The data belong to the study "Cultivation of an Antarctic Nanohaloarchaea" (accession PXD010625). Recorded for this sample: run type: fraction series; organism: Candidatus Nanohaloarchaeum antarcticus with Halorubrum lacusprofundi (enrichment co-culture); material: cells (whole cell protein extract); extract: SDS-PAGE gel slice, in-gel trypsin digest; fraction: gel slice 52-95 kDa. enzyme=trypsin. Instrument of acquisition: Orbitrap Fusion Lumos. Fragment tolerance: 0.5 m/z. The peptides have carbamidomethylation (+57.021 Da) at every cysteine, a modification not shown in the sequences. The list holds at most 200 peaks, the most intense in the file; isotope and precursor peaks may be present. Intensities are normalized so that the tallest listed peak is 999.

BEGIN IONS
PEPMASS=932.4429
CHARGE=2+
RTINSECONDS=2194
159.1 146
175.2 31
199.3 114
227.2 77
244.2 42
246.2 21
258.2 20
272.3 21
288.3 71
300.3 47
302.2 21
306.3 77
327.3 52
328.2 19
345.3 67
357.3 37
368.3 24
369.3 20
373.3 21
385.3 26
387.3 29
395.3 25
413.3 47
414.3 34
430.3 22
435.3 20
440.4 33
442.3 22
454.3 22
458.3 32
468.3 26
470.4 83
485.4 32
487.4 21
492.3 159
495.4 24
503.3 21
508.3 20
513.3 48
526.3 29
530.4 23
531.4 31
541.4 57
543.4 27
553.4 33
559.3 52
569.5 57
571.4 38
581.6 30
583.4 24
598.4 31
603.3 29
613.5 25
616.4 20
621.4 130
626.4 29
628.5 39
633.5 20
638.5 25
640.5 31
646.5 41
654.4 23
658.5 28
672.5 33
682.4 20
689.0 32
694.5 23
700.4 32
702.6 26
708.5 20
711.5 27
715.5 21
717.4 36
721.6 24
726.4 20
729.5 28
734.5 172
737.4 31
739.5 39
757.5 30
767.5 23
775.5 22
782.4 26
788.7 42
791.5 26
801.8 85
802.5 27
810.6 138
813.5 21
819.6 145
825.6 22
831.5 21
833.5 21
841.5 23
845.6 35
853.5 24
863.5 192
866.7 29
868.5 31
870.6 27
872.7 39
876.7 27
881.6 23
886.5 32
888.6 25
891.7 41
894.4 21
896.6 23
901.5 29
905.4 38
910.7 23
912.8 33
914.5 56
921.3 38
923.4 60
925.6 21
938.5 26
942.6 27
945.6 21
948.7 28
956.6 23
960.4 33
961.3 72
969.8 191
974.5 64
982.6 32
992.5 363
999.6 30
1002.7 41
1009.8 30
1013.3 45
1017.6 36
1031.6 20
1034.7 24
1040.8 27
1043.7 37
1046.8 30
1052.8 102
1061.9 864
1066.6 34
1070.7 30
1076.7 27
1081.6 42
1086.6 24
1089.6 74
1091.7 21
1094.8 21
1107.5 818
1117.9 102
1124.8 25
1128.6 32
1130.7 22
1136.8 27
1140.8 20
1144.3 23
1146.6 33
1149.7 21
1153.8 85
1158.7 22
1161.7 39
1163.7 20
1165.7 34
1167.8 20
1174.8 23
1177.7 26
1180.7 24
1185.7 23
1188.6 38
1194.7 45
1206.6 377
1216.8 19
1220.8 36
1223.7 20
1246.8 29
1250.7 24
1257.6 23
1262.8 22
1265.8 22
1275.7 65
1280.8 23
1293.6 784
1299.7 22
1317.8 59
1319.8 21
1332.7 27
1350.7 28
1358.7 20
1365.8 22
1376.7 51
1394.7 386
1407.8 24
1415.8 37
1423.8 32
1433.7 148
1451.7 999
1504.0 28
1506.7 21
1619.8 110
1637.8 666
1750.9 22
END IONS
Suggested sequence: IIWGTSVDEELEGEMR
Confidence: high
Molecular formula: C80H126N20O29S | Precursor mass error: -0.4 ppm | Intensity explained: 54% | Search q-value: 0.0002 | Residues whose order the peaks leave open: none
Fragment ions: 175.2 (y(1) +R), 306.3 (y(2) +M), 435.3 (y(3) +E), 492.3 (y(4) +G), 621.4 (y(5) +E), 734.5 (y(6) +L), 863.5 (y(7) +E), 992.5 (y(8) +E), 1107.5 (y(9) +D), 1206.6 (y(10) +V), 1293.6 (y(11) +S), 1394.7 (y(12) +T), 1451.7 (y(13) +G), 1637.8 (y(14) +W), 819.6 (y(14)(2+)), 1750.9 (y(15) +I), 227.2 (b(2) +II), 413.3 (b(3) +W), 470.4 (b(4) +G), 571.4 (b(5) +T), 658.5 (b(6) +S), 757.5 (b(7) +V), 1130.7 (b(10) +DEE), 603.3 (y(5)-H2O), 974.5 (y(8)-H2O), 1089.6 (y(9)-H2O), 1188.6 (y(10)-H2O), 1275.7 (y(11)-H2O), 1376.7 (y(12)-H2O), 1433.7 (y(13)-H2O), 1619.8 (y(14)-H2O), 810.6 (y(14)-H2O(2+)), 395.3 (b(3)-H2O), 553.4 (b(5)-H2O), 640.5 (b(6)-H2O), 739.5 (b(7)-H2O), 199.3 (a(2)), 385.3 (a(3)), 543.4 (a(5)), 729.5 (a(7)), 159.1 (W immonium)